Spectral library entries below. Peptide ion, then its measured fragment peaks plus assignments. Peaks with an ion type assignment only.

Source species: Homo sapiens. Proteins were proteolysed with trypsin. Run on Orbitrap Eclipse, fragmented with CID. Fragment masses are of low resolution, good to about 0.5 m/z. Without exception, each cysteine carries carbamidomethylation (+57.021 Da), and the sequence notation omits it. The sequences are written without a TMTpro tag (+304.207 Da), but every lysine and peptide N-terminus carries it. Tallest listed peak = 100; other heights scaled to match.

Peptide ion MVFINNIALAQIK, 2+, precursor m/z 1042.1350
1633.02; 42 "b12"
1550.05; 44 "y11 13C"
1549.05; 42 "y11"
1519.85; 27 "b11"
1402.98; 24 "y10 13C"
1402.01; 34 "y10"
1392.84; 47 "b10 13C"
1391.84; 50 "b10"
1320.82; 59 "b9"
1289.84; 35 "y9 13C"
1288.85; 52 "y9"
1208.71; 49 "b8 13C"
1207.77; 58 "b8"
1174.79; 28 "y8"
1137.65; 54 "b7 13C"
1136.67; 78 "b7"
1023.63; 30 "b6"
948.70; 44 "y6 13C"
947.68; 100 "y6"
909.55; 34 "b5"
877.61; 26 "y5 13C"
876.57; 44 "y5"
795.50; 59 "b4"
764.54; 35 "y4 13C"
763.56; 92 "y4"
692.49; 52 "y3"
682.39; 60 "b3"
564.42; 39 "y2"
535.35; 48 "b2"
451.30; 77 "y1"
436.28; 28 "b1"
Conf.: near certain

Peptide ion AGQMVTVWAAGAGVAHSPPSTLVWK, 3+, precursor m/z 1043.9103
1674.98; 12 "b15"
1603.91; 10 "b14"
1455.86; 14 "y10"
1447.89; 11 "b12"
1340.54; 16 "b24²⁺ or y23-H2O²⁺"
1318.80; 31 "y9"
1247.42; 29 "b23²⁺"
1232.80; 52 "y8 13C"
1231.77; 100 "y8"
1197.84; 11 "b22²⁺"
1177.70; 13 "b8"
992.61; 11 "b7 13C"
991.54; 26 "b7"
973.57; 10 "b7-H2O"
950.73; 70 "y5"
950.03; 81 "b17²⁺"
941.31; 13 "b17-H2O²⁺ or y16²⁺"
906.71; 43 "b16²⁺"
892.66; 22 "b6"
791.52; 10 "b5"
728.64; 10 "y10²⁺"
637.46; 22 "y2"
625.01; 14 "b9²⁺"
616.48; 26 "y8²⁺"
589.54; 10 "b8²⁺"
Conf.: near certain

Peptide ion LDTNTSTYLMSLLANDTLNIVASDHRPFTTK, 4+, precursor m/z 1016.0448
1309.52; 23 "y21²⁺"
1266.07; 20 "y20²⁺"
1209.40; 61 "y19²⁺"
1201.60; 15 "b8 13C"
1200.75; 35 "b8"
1152.87; 100 "y18²⁺"
1117.33; 79 "y17²⁺"
1060.29; 18 "y16²⁺"
1055.73; 18 "b26³⁺"
1037.57; 14 "b7"
952.27; 17 "y14²⁺"
897.46; 16 "y5"
895.46; 15 "y13²⁺"
806.65; 15 "y19³⁺"
782.14; 19 "y11²⁺"
732.45; 24 "y10²⁺"
657.59; 56 "b9²⁺"
596.08; 17 "y7²⁺"
451.29; 17 "y1"
Conf.: near certain

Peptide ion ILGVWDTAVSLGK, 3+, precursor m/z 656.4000
807.54; 2 "y5"
759.16; 26 "b12²⁺"
730.63; 8 "b11²⁺"
721.64; 100 "b11-H2O²⁺"
709.44; 1 "y4 13C"
708.46; 7 "y4"
674.10; 12 "b10²⁺"
665.07; 23 "b10-H2O²⁺"
630.59; 35 "b9²⁺"
622.50; 1 "y3 13C"
621.46; 5 "y3"
581.02; 13 "b8²⁺"
571.96; 11 "b8-H2O²⁺"
545.53; 2 "b7²⁺"
509.33; 11 "y2 13C"
508.37; 63 "y2"
452.37; 2 "y1 13C"
451.37; 12 "y1"
Conf.: near certain